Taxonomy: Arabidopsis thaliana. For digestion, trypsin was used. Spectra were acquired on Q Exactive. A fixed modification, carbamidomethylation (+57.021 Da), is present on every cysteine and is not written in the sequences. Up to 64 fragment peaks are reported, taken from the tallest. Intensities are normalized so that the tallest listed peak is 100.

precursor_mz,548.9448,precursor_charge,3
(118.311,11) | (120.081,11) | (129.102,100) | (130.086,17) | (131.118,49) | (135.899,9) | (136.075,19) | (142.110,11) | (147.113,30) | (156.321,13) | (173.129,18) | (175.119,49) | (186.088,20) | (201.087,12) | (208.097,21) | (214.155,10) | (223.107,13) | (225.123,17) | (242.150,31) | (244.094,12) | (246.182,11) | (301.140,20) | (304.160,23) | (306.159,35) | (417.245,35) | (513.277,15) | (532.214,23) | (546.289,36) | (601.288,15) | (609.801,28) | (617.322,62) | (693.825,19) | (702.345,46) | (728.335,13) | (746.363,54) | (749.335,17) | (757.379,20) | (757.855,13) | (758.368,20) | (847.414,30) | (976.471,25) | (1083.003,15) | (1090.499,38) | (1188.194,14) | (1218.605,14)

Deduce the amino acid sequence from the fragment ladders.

The precursor has m/z 548.9448 and charge 3+, which gives a neutral mass of 1643.813 Da.

y-ion series, C-terminus onward, starting at 19.018 (water plus a proton):
y1 175.119: +156.101 = R
y2 304.160: +129.041 = E
y3 417.245: +113.085 = L/I
y4 546.289: +129.044 = E
y5 617.322: +71.033 = A
y6 746.363: +129.041 = E
y7 847.414: +101.051 = T
y8 976.471: +129.057 = E
y9 1090.499: +114.028 = N
y10 1218.605: +128.106 = K
From the last y ion to the whole peptide (MH+): 426.21 = a stretch of undetermined residues

Partial sequence: <426.21>KNETEAELER. L is written for L/I.

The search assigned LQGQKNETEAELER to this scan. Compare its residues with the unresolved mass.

426.21: LQGQ, 426.223 by calculation
The peptide's calculated mass is 1643.811 Da.

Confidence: firm
Assigned peaks:
617.322 → y5
746.363 → y6
175.119 → y1
702.345 → y12^2
1090.499 → y9
546.289 → y4
417.245 → y3
242.150 → b2
847.414 → y7
609.801 → y10^2
976.471 → y8
304.160 → y2
186.088 → QG internal
693.825 → y12-17^2
225.123 → b2-17
601.288 → y10-17^2
1218.605 → y10
757.855 → y13-17^2
244.094 → NE internal
201.087 → EA internal
214.155 → a2